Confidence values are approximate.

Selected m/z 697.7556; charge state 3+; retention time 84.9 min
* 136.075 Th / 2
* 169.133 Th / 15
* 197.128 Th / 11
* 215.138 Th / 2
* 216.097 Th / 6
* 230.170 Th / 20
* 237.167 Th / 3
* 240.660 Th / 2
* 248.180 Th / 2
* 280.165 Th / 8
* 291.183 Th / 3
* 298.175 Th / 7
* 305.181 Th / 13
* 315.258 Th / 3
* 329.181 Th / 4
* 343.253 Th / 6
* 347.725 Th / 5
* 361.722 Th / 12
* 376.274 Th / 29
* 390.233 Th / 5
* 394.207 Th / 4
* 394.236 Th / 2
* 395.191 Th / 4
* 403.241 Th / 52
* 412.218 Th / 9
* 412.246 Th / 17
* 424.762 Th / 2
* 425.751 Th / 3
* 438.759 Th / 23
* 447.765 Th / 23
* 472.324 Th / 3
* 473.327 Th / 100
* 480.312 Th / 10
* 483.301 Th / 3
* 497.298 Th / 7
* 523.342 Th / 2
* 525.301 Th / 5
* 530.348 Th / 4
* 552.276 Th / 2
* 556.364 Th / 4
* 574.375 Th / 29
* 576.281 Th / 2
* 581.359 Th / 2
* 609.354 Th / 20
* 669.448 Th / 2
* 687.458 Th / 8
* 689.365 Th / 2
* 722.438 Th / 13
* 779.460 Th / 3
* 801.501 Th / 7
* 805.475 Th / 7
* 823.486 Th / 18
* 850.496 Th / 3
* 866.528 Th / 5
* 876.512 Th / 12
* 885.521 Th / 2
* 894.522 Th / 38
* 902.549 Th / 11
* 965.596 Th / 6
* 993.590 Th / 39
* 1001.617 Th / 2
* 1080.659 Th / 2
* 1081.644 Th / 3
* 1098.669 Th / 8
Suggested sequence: (+229.16)-IHELTAVPVTNLTPK(+229.16) (0.99)
PTMs: a TMT 6/10/11-plex tag on the N-terminus and a TMT 6/10/11-plex tag on K15; Formula: C90[13C]8H165N21[15N]2O26; Calculated monoisotopic mass: 2090.2505 Da; Mass error: -2.7 ppm; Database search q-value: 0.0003; Protein's organism: Drosophila melanogaster; Measured neutral mass: 2090.245 Da
Assignments:
* 136.075 Th / 2 = none
* 169.133 Th / 15 = VP-CO internal
* 197.128 Th / 11 = VP internal
* 215.138 Th / 2 = LT internal
* 216.097 Th / 6 = TN internal
* 230.170 Th / 20 = cleaved tag
* 237.167 Th / 3 = y2 2+
* 240.660 Th / 2 = b2 2+
* 248.180 Th / 2 = none
* 280.165 Th / 8 = PVT-H2O internal
* 291.183 Th / 3 = none
* 298.175 Th / 7 = PVT internal
* 305.181 Th / 13 = b3 2+
* 315.258 Th / 3 = a1
* 329.181 Th / 4 = TNL internal
* 343.253 Th / 6 = b1
* 347.725 Th / 5 = none
* 361.722 Th / 12 = b4 2+
* 376.274 Th / 29 = y1
* 390.233 Th / 5 = none
* 394.207 Th / 4 = none
* 394.236 Th / 2 = none
* 395.191 Th / 4 = none
* 403.241 Th / 52 = b5-H2O 2+
* 412.218 Th / 9 = PVTN internal
* 412.246 Th / 17 = b5 2+
* 424.762 Th / 2 = none
* 425.751 Th / 3 = none
* 438.759 Th / 23 = b6-H2O 2+
* 447.765 Th / 23 = b6 2+
* 472.324 Th / 3 = none
* 473.327 Th / 100 = y2
* 480.312 Th / 10 = b2
* 483.301 Th / 3 = none
* 497.298 Th / 7 = b7 2+
* 523.342 Th / 2 = none
* 525.301 Th / 5 = PVTNL internal
* 530.348 Th / 4 = none
* 552.276 Th / 2 = none
* 556.364 Th / 4 = y3-H2O
* 574.375 Th / 29 = y3
* 576.281 Th / 2 = none
* 581.359 Th / 2 = a3
* 609.354 Th / 20 = b3
* 669.448 Th / 2 = y4-H2O
* 687.458 Th / 8 = y4
* 689.365 Th / 2 = none
* 722.438 Th / 13 = b4
* 779.460 Th / 3 = none
* 801.501 Th / 7 = y5
* 805.475 Th / 7 = b5-H2O
* 823.486 Th / 18 = b5
* 850.496 Th / 3 = none
* 866.528 Th / 5 = a6
* 876.512 Th / 12 = b6-H2O
* 885.521 Th / 2 = y6-NH3
* 894.522 Th / 38 = b6
* 902.549 Th / 11 = y6
* 965.596 Th / 6 = a7
* 993.590 Th / 39 = b7
* 1001.617 Th / 2 = y7
* 1080.659 Th / 2 = y8-H2O
* 1081.644 Th / 3 = y8-NH3
* 1098.669 Th / 8 = y8

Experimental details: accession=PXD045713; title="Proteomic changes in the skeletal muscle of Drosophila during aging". In terms of species, the sample is from Drosophila melanogaster. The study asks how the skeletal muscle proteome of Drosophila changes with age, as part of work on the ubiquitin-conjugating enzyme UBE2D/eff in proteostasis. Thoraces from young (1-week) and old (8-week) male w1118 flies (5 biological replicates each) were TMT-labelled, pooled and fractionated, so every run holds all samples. Sample conditions: run type: fraction series; strain: w1118; material: thorax (skeletal muscle), male; mixed conditions: age 1 week and 8 weeks; fraction: 4. The protein sample was treated with trypsin for digestion. MS2 spectra: HCD, acquired on Orbitrap Fusion.